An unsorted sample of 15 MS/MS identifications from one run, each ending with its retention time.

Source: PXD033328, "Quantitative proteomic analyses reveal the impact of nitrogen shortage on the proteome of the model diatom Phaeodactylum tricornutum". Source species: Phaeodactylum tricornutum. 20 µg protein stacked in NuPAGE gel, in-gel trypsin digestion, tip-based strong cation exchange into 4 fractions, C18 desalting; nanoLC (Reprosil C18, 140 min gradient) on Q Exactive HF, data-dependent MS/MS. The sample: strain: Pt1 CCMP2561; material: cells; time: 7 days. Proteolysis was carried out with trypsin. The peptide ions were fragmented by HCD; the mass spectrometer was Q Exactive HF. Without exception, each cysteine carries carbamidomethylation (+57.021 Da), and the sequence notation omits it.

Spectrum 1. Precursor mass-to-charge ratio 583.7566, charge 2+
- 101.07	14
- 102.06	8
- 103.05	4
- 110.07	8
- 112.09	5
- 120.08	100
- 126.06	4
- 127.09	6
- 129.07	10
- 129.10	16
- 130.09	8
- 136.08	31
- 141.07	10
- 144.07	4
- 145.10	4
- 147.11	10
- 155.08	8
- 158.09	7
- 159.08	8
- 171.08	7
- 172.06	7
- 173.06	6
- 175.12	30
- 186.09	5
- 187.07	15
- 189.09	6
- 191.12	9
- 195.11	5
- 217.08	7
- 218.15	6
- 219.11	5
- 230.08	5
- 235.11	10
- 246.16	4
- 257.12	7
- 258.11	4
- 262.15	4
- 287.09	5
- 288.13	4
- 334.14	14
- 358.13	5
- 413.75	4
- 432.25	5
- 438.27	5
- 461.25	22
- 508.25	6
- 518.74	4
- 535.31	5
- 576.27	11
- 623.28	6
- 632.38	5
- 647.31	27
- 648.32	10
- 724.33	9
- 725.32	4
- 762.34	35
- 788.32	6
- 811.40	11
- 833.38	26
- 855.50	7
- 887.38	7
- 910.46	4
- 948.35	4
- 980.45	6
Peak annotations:
ion	m/z
y1 +R	175.12
y2 +A	246.16
y4 +NT	461.25
y5 +D	576.27
y6 +A	647.31
y7 +D	762.34
y8 +A	833.38
y9 +F	980.45
b2 +AD	187.07
b3 +F	334.14
y1-NH3	158.09
a2	159.08
int FA-CO	191.12
int FA	219.11
int DN	230.08
int ADA	258.11
imm(R-NH3)	112.09
imm(F)	120.08
Best hit: ADFADADNTAR
Conf.: 99%
Next best: none
tR = 16.5 min

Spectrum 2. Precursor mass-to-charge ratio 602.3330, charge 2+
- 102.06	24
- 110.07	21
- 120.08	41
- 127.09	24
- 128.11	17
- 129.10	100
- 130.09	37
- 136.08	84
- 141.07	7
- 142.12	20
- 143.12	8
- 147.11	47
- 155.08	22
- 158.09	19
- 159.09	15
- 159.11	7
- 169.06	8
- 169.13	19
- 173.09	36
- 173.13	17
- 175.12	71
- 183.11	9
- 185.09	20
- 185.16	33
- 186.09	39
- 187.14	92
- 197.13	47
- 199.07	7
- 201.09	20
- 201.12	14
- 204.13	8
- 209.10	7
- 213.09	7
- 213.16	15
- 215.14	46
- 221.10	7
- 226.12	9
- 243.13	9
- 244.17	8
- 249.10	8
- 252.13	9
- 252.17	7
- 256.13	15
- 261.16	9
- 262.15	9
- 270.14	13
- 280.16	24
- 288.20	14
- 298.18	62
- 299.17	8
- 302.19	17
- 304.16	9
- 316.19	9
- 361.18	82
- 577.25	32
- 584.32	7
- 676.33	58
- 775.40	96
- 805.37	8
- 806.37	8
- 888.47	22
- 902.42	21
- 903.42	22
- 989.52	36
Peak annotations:
ion	m/z
y1 +R	175.12
y2 +E	304.16
y3 +G	361.18
y5 +TD	577.25
y6 +V	676.33
y7 +V	775.40
y8 +I	888.47
y9 +T	989.52
b2 +IT	215.14
b3 +T	316.19
y1-NH3	158.09
b2-H2O	197.13
b3-H2O	298.18
a2	187.14
int VT-CO	173.13
int VT-H2O	183.11
int IV-CO	185.16
int VT	201.12
int IV	213.16
imm(E)	102.06
Best hit: ITTIVVTDGER
Conf.: 99%
Next best: none
tR = 33.3 min

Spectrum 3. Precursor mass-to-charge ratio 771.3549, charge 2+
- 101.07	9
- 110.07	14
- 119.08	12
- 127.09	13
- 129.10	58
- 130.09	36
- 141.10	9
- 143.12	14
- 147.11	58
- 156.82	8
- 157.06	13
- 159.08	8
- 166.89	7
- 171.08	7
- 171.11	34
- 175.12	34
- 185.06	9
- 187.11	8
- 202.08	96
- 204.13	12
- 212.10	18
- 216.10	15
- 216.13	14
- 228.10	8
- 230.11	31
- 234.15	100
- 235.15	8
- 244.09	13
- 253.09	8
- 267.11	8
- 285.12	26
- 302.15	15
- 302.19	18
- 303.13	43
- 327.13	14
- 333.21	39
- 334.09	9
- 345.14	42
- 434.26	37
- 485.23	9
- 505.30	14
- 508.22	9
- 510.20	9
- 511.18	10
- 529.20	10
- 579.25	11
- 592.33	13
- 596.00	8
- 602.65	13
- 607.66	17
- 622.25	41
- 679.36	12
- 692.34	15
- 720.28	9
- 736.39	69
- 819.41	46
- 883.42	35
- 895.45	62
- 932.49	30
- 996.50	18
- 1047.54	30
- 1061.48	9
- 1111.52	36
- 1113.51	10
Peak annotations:
ion	m/z
y1 +K	147.11
y2 +S	234.15
y3 +V	333.21
y4 +T	434.26
y5 +A	505.30
y6 +S	592.33
y7 +S	679.36
y8 +G	736.39
y9 +M(+15.99)	883.42
y10 +L	996.50
y11 +D	1111.52
b2 +SN	202.08
b3 +T	303.13
y1-H2O	129.10
y1-NH3	130.09
y2-H2O	216.13
b2-NH3	185.06
b3-H2O	285.12
int SA	159.08
int VS	187.11
int TQ-H2O	212.10
int NT	216.10
int TQ	230.11
int QD	244.09
int TQD-H2O	327.13
int TQD	345.14
imm(Q)	101.07
Best hit: SNTQDLM(+15.99)GSSATVSK
Conf.: 90%
Next best: none
tR = 14.2 min

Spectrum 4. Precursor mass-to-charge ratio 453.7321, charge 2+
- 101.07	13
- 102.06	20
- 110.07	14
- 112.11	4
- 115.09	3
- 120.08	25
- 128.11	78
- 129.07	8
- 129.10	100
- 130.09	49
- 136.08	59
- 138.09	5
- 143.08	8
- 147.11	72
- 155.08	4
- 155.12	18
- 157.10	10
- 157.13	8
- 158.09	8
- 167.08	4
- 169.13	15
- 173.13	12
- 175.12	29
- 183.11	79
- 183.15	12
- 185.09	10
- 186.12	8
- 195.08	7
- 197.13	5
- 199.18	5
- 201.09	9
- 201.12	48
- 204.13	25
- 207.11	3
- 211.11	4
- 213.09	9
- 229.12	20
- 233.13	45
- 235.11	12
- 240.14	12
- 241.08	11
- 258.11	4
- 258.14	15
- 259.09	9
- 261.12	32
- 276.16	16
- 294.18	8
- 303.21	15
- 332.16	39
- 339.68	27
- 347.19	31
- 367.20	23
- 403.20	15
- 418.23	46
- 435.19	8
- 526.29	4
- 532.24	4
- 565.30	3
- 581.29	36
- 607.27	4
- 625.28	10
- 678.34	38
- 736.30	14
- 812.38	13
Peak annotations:
ion	m/z
y1 +K	147.11
y2 +E	276.16
y3 +A	347.19
y4 +A	418.23
y5 +Y	581.29
y6 +P	678.34
y6 2+	339.68
b2 +LD	229.12
y1-H2O	129.10
y1-NH3	130.09
y2-H2O	258.14
b2-H2O	211.11
a2	201.12
int PYA	332.16
int PYAA	403.20
int YAAE	435.19
int PYAAE	532.24
imm(E)	102.06
imm(Y)	136.08
Best hit: LDPYAAEK
Conf.: 99%
Next best: none
tR = 17.3 min

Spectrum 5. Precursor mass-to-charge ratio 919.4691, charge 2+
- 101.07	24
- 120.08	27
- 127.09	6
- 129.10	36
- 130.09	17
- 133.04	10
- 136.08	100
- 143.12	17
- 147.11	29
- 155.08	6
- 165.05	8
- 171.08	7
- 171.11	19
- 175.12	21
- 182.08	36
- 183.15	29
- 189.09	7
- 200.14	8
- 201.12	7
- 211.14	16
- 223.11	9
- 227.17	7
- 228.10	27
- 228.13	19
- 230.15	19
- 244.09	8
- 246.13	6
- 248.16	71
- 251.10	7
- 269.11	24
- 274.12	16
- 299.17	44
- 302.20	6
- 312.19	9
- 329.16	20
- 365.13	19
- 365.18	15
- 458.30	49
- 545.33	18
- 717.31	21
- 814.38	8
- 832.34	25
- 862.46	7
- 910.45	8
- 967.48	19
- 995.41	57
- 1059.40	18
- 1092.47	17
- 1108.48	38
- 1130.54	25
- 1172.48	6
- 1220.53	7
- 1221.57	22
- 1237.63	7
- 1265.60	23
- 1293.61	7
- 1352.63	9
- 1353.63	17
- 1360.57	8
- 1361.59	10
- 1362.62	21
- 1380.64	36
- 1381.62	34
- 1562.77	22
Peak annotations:
ion	m/z
y1 +K	147.11
y2 +T	248.16
y4 +PI	458.30
y5 +S	545.33
b3 +DGR	329.16
b8	910.45
b9 +G	967.48
b10 +Y	1130.54
b11 +Y	1293.61
b12 +S	1380.64
y1-H2O	129.10
y1-NH3	130.09
y2-H2O	230.15
b12-H2O	1362.62
int PIT	312.19
imm(Y)	136.08
Best hit: DGRPIEELGYYSPITK
Conf.: 99%
Next best: none
tR = 63.1 min

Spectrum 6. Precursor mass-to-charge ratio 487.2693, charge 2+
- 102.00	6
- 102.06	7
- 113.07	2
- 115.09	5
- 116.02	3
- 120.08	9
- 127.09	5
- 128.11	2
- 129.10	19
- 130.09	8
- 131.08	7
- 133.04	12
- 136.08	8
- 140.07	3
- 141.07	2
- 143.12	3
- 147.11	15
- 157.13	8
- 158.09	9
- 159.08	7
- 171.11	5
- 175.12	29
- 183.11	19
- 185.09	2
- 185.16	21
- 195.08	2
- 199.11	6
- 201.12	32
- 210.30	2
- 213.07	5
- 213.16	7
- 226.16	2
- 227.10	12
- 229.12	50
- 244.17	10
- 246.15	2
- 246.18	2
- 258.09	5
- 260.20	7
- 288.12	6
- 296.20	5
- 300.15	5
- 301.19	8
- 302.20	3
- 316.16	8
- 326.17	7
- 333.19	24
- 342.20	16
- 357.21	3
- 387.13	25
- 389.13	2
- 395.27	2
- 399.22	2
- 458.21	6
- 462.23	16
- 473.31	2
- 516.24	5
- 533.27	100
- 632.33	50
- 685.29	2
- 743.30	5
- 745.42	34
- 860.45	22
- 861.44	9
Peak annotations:
ion	m/z
y1 +R	175.12
y2 +A	246.15
y3 +S	333.19
y4 +E	462.23
y5 +A	533.27
y6 +V	632.33
y7 +L	745.42
y8 +D	860.45
b2 +LD	229.12
b3 +L	342.20
y1-NH3	158.09
y3-NH3	316.16
y5-NH3	516.24
a2	201.12
int SA-CO	131.08
int SA-H2O	141.07
int VA-CO	143.12
int SA	159.08
int VA	171.11
int LV-CO	185.16
int LV	213.16
int AES	288.12
int VAE	300.15
int DLVA	399.22
imm(E)	102.06
Best hit: LDLVAESAR
Conf.: 99%
Next best: none
tR = 31.7 min

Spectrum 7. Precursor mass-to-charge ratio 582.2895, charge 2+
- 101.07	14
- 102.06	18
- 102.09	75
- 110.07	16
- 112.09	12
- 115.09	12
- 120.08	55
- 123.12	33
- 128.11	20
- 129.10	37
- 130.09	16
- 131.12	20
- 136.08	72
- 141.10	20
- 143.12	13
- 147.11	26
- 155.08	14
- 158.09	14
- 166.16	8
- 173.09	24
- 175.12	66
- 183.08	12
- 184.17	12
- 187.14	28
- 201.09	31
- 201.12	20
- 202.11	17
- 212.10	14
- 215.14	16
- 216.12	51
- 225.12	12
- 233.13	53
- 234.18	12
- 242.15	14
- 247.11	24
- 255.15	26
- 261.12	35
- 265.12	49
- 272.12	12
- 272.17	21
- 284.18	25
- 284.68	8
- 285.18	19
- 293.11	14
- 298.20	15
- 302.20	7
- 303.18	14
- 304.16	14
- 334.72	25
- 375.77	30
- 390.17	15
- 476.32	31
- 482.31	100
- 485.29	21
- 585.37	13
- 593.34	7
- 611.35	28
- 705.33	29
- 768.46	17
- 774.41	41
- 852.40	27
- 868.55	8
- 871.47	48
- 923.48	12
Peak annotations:
ion	m/z
y1 +R	175.12
y2 +P	272.17
y4 +PL	482.31
y5 +E	611.35
y6 +Y	774.41
y7 +P	871.47
b2 +EY	293.11
b3 +P	390.17
y1-NH3	158.09
y2-NH3	255.15
y5-H2O	593.34
a1	102.06
a2	265.12
imm(R-NH3)	112.09
imm(Y)	136.08
Best hit: EYPYEPLPR
Conf.: 99%
Next best: none
tR = 41.2 min

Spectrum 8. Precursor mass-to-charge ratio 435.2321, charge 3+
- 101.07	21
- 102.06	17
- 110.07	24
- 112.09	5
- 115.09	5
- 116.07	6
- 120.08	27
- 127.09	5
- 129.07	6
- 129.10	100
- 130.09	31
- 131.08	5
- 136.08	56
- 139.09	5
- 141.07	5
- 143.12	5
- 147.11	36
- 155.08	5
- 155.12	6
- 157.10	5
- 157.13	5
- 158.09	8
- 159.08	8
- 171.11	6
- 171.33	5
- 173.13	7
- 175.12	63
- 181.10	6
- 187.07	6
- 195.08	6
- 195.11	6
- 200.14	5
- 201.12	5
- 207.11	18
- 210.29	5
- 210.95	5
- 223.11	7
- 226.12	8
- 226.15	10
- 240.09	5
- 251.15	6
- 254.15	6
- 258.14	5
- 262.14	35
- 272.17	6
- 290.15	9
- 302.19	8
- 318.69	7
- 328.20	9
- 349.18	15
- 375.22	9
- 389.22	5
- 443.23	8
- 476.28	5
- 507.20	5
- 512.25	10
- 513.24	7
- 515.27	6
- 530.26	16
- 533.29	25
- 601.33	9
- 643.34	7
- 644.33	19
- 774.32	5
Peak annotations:
ion	m/z
y1 +K	147.11
y2 +D	262.14
y3 +L	375.22
y4 +T	476.28
y5 +G	533.29
b2 +KA	200.14
b3 +Q	328.20
b4 +D	443.23
b5 +S	530.26
b6 +L	643.34
y1-H2O	129.10
y1-NH3	130.09
y5-H2O 2+	258.14
y6-NH3	644.33
b5-H2O	512.25
imm(Q)	101.07
Best hit: KAQDSLQGTLDK
Conf.: 99%
Next best: none
tR = 16.6 min

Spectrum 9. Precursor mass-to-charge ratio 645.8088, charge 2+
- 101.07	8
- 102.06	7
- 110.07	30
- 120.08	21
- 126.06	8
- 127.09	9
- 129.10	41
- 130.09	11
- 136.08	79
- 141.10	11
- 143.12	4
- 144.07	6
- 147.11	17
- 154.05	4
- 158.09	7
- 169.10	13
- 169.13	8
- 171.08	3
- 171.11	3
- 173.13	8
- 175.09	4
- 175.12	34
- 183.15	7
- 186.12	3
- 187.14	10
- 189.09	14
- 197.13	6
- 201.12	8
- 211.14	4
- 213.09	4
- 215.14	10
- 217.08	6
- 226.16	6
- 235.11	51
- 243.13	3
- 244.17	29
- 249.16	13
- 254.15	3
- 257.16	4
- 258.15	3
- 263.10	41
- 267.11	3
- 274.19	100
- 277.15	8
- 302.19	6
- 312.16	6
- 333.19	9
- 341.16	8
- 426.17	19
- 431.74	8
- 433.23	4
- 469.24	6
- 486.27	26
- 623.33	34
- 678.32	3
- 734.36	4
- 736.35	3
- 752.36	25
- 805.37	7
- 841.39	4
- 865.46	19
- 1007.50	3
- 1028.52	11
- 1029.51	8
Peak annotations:
ion	m/z
y1 +R	175.12
y2 +V	274.19
y4 +PD	486.27
y5 +H	623.33
y6 +E	752.36
y7 +I	865.46
y7 2+	433.23
y8 +Y	1028.52
b2 +DF	263.10
b3 +Y	426.17
y1-NH3	158.09
y2-NH3	257.16
y4-NH3	469.24
y6-H2O	734.36
a2	235.11
int PD	213.09
int IE-CO	215.14
int IE	243.13
int YI-CO	249.16
int EH	267.11
int YI	277.15
imm(E)	102.06
imm(H)	110.07
imm(F)	120.08
imm(Y)	136.08
Best hit: DFYIEHPDVR
Conf.: 99%
Next best: none
tR = 42.7 min

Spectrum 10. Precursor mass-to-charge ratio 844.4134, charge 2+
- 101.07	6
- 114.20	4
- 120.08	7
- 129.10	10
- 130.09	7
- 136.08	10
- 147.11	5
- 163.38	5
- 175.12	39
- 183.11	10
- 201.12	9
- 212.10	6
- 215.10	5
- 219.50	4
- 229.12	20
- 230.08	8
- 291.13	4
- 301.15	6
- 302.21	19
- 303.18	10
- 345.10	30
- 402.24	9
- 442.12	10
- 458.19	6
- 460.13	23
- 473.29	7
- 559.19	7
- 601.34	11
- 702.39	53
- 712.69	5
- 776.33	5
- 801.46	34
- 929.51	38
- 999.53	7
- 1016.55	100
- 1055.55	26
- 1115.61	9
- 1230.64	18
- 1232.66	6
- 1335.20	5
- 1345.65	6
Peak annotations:
ion	m/z
y1 +R	175.12
y2 +Q	303.18
y3 +V	402.24
y4 +A	473.29
y5 +Q	601.34
y6 +T	702.39
y7 +V	801.46
y8 +Q	929.51
y9 +S	1016.55
y10 +V	1115.61
y11 +D	1230.64
y12 +D	1345.65
b2 +ID	229.12
b5 +GGD	458.19
y9-NH3	999.53
a2	201.12
int DV	215.10
int DGG	230.08
int TQA	301.15
int DGGD	345.10
imm(Q)	101.07
Best hit: IDGGDDVSQVTQAVQR
Conf.: 99%
Next best: none
tR = 41.0 min

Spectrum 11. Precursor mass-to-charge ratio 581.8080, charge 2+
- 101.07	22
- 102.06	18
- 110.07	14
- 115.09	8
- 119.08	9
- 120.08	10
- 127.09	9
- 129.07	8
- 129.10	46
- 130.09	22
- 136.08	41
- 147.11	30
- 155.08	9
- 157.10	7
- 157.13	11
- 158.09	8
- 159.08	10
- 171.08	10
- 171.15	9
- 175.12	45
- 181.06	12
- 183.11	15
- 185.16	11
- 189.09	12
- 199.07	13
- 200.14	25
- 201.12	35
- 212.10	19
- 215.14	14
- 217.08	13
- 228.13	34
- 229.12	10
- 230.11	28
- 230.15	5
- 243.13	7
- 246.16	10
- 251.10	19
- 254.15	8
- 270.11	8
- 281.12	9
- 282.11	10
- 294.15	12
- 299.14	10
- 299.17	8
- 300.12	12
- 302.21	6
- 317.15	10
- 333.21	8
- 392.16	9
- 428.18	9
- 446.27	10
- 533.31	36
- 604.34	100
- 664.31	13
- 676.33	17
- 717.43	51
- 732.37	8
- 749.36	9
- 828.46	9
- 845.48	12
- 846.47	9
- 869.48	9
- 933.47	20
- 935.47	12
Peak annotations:
ion	m/z
y1 +R	175.12
y2 +A	246.16
y4 +TV	446.27
y5 +S	533.31
y6 +A	604.34
y7 +I	717.43
y8 +Q	845.48
b2 +ES	217.08
y1-NH3	158.09
y8-NH3	828.46
b2-H2O	199.07
b3-H2O	300.12
b4-H2O	428.18
a1	102.06
a2	189.09
int STQ-H2O	299.14
int STQ	317.15
imm(Q)	101.07
Best hit: ESTQIASTVAR
Conf.: 99%
Next best: none
tR = 17.3 min

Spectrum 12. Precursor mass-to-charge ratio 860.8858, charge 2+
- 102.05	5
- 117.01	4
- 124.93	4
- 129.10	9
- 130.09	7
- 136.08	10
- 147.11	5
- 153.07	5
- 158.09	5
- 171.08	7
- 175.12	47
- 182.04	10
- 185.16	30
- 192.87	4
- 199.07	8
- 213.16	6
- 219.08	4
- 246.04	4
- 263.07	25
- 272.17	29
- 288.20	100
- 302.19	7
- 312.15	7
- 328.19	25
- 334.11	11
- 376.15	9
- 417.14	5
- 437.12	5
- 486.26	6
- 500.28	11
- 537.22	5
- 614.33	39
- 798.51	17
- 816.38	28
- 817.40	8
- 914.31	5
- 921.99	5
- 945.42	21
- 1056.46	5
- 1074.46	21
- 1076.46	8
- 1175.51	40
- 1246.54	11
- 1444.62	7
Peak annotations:
ion	m/z
y1 +R	175.12
y2 +L	288.20
y4 +PD	500.28
y5 +N	614.33
y7 +SD	816.38
y8 +E	945.42
y9 +E	1074.46
y10 +T	1175.51
y11 +A	1246.54
b2 +VL	213.16
b3 +D	328.19
y1-NH3	158.09
y9-H2O	1056.46
y13-CH4SO	1444.62
a2	185.16
int M(+15.99)A	219.08
int DM(+15.99)	263.07
int DM(+15.99)A	334.11
int LDM(+15.99)	376.15
imm(E)	102.05
Best hit: VLDM(+15.99)ATEESDNPDLR
Conf.: 99%
Next best: none
tR = 26.4 min

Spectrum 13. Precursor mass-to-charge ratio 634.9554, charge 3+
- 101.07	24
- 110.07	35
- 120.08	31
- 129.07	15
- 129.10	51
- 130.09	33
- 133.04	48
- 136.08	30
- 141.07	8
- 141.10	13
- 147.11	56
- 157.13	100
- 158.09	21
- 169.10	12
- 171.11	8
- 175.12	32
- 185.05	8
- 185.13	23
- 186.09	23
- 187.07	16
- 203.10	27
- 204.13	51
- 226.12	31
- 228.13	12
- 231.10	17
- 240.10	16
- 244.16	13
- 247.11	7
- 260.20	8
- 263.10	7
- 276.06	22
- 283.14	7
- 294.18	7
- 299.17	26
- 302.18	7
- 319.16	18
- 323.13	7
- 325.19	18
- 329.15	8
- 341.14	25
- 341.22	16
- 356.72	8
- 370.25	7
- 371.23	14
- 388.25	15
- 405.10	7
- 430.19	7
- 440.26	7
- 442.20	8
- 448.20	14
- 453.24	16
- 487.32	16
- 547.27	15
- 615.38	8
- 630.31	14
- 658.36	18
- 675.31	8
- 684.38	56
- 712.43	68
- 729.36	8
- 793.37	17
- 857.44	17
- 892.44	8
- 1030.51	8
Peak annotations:
ion	m/z
y1 +K	147.11
y2 +G	204.13
y3 +D	319.16
y4 +E	448.20
y5 +V	547.27
y7 +VM(+15.99)	793.37
y8 +V	892.44
b2 +AL	185.13
y1-H2O	129.10
y1-NH3	130.09
y4-H2O	430.19
y6-CH4SO	630.31
a2	157.13
int CDE	405.10
imm(H)	110.07
imm(C(cam))	133.04
Best hit: ALCDEGEVHVVM(+15.99)VEDGK
Conf.: 99%
Next best: none
Likely also present: QQTFSTAADNQPQVQIK (3+), giving y2 260.20, y3 388.25, y4 487.32, y5 615.38, y6 712.43
tR = 36.3 min

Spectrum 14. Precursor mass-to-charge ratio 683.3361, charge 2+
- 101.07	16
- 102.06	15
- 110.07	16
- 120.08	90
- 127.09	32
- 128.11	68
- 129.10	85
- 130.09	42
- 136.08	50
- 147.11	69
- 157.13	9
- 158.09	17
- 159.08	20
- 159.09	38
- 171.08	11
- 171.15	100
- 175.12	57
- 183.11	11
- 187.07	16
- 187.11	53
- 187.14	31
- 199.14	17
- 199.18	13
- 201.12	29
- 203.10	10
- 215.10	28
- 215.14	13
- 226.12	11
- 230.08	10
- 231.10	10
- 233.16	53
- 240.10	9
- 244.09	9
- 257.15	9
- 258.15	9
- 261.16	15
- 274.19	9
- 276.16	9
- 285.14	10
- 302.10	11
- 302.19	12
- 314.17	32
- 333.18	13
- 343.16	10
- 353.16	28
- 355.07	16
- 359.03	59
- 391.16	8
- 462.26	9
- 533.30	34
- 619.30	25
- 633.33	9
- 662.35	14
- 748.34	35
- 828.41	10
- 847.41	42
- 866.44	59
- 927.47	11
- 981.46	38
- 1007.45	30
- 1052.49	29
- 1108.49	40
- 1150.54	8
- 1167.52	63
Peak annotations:
ion	m/z
y1 +R	175.12
y2 +T	276.16
y4 +SV	462.26
y5 +A	533.30
y6 +E	662.35
y8 +GF	866.44
y9 +D	981.46
y10 +A	1052.49
y11 +D	1167.52
b2 +VV	199.14
b3 +D	314.17
y1-NH3	158.09
a2	171.15
int ADG	244.09
int ASV	258.15
int ADGF	391.16
imm(E)	102.06
imm(F)	120.08
Best hit: VVDADGFEASVTR
Conf.: 99%
Next best: none
tR = 41.1 min

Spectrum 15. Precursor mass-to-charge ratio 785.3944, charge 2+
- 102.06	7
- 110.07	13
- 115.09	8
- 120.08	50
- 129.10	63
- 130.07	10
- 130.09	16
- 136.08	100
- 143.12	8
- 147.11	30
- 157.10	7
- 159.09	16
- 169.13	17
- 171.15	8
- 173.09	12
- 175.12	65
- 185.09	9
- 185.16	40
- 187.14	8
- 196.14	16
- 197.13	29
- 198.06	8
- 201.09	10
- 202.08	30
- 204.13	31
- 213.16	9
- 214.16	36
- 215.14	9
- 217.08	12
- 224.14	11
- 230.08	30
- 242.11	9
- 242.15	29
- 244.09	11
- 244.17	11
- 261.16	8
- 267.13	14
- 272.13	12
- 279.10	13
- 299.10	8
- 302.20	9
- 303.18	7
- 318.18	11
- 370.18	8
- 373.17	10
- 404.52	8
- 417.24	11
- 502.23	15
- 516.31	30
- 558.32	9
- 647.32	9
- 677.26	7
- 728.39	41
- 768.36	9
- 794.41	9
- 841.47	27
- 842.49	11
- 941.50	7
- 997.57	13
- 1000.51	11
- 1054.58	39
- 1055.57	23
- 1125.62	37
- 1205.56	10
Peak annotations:
ion	m/z
y1 +R	175.12
y4 +ELV	516.31
y6 +PD	728.39
y7 +L	841.47
y9 +GV	997.57
y10 +G	1054.58
y11 +A	1125.62
b2 +SN	202.08
b3-NH3	299.10
imm(E)	102.06
Best hit: SNNEAGGVLPDELVR
Conf.: 99%
Next best: none
tR = 56.6 min